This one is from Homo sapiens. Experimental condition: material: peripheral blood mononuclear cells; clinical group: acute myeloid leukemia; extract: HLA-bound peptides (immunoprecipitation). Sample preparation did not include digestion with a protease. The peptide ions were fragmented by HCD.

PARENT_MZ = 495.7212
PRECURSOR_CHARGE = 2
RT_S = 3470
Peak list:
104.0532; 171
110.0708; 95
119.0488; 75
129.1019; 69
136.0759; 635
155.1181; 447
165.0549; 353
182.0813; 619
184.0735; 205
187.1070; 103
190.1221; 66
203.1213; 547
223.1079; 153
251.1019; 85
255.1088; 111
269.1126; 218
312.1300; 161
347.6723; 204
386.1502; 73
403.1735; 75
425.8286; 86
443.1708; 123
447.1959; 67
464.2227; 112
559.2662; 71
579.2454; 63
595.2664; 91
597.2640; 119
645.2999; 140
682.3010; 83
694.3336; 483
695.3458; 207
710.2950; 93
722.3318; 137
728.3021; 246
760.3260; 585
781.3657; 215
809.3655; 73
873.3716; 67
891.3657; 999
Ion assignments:
y1 +Y	182.08
y2 +S	269.11
y5 +RGY	645.30
y6 +D	760.33
y7 +M	891.37
b5	559.27
b6 +Y	722.33
b7 +S	809.37
y2-H2O	251.10
a2	203.12
a6	694.33
a7	781.37
internal MDR	403.17
internal RGYS	464.22
M immonium	104.05
Y immonium	136.08
Ranked matches: {"VMDRGYSY": "near certain"}
PTMs: none
Molecular formula: C43H63N11O14S
Theoretical neutral mass: 989.4277 Da
Cleavages seen: 6 of 7
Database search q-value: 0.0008
Taxon: Homo sapiens
Precursor neutral mass: 989.428 Da
Order not shown by the fragments: R4-G5